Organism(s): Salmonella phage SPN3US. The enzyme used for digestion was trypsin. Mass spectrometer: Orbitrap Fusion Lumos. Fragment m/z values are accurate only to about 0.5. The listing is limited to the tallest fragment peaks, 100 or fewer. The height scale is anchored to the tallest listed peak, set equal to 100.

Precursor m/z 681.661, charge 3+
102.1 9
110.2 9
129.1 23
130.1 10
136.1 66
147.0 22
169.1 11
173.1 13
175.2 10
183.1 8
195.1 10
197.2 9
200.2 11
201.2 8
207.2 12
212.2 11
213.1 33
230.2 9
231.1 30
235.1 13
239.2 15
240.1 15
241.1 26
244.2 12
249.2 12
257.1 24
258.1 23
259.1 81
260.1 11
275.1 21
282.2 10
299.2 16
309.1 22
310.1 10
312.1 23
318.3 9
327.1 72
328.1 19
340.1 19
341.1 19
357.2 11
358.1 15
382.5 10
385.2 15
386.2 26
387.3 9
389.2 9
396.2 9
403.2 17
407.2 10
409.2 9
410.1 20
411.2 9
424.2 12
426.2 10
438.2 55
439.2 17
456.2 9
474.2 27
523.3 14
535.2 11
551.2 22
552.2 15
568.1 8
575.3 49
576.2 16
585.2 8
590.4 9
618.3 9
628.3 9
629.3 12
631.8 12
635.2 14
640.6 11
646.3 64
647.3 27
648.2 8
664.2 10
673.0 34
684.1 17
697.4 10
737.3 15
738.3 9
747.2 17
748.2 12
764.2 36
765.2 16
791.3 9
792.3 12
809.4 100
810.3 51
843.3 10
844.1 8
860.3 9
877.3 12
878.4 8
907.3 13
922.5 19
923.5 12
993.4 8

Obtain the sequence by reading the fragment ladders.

Neutral mass 2041.961 Da (precursor m/z 681.661, 3+).

y fragments, read from the C-terminus, starting with one water and one proton (19.018):
y1 147.0: +128.0 = K/Q
y2 275.1: +128.1 = K/Q
y3 403.2: +128.1 = K/Q
y4 474.2: +71.0 = A
y5 575.3: +101.1 = T
y6 646.3: +71.0 = A
y7 809.4: +163.1 = Y
y8 922.5: +113.1 = L/I
Mass difference, last y ion to MH+: 1120.5 = a gap (residues unknown)

Here is the b series, read from the N-terminus and starting from a proton (1.007):
b2 259.1: +258.1 = a gap consistent with E + E
b3 358.1: +99.0 = V
b 684.1: +326.0 = a gap consistent with Y + Y

b 684.1 plus y 922.5 differs from the neutral mass plus two protons by 437.4 = a gap (residues unknown)

Putting the steps together: <258.1>V<326.0><437.4>LYATA(K/Q)(K/Q)(K/Q). This is not a full sequence. I and L are not distinguished.

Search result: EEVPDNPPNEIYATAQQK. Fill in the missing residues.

The gap of 258.1 is EE, calculated 258.085.
The gap of 326.0 is PDN, calculated 326.123.
The gap of 437.4 is PPNE, calculated 437.191.
Whole peptide: calculated 2041.959 Da, measured 2041.961.

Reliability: 0.99
Fragment annotation: [(129.1, "y1-18"), (136.1, "imm(Y)"), (147.0, "y1"), (231.1, "a2"), (241.1, "b2-18"), (257.1, "y2-18"), (259.1, "b2"), (275.1, "y2"), (340.1, "b3-18"), (358.1, "b3"), (385.2, "y3-18"), (386.2, "y3-17"), (387.3, "y3-17 isotope"), (403.2, "y3"), (456.2, "y4-18"), (474.2, "y4"), (575.3, "y5"), (576.2, "y5 isotope"), (628.3, "y6-18"), (629.3, "y6-17"), (631.8, "y11(2+)"), (646.3, "y6"), (647.3, "y6 isotope"), (684.1, "b6"), (737.3, "y13(2+)"), (764.2, "b7-17"), (765.2, "b7-17 isotope"), (791.3, "y7-18"), (792.3, "y7-17"), (809.4, "y7"), (810.3, "y7 isotope"), (843.3, "y15(2+)"), (922.5, "y8"), (923.5, "y8 isotope")]